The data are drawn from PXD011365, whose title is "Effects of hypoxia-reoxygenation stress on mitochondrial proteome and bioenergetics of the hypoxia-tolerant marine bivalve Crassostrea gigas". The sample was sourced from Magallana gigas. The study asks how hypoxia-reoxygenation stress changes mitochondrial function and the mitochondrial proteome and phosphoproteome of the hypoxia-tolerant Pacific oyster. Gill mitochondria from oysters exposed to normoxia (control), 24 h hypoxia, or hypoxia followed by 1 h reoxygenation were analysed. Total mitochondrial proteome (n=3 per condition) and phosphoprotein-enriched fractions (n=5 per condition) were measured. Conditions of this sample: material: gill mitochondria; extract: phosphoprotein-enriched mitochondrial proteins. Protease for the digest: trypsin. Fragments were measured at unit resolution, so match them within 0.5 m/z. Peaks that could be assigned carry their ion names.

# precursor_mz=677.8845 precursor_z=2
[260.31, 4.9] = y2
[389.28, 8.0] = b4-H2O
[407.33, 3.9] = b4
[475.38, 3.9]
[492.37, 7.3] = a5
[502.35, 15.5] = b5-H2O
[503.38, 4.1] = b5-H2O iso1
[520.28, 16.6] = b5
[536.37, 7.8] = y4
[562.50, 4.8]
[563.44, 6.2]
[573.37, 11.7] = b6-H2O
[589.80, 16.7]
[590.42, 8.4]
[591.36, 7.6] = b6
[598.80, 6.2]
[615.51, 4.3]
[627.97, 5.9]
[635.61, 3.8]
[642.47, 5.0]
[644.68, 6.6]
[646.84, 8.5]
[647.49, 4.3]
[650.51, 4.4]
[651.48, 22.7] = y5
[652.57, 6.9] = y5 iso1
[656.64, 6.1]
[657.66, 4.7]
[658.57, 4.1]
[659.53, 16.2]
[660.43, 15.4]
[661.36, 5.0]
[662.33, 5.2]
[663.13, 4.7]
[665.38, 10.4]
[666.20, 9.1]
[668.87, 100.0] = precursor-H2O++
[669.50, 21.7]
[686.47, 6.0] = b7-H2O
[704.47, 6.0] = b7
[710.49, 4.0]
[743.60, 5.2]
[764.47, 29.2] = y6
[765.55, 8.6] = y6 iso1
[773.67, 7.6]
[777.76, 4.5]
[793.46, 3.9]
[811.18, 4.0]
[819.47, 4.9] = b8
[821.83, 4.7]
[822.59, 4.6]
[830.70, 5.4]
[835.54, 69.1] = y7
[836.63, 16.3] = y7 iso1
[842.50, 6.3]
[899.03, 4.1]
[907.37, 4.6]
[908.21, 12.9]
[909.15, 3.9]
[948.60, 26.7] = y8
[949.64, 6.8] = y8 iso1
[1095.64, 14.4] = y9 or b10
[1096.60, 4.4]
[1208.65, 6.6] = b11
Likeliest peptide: TGTFIALDYLLK
Probability correct: 99%
Modified residues: none | Molecular formula: C65H103N13O18 | Share of listed intensity explained: 60% | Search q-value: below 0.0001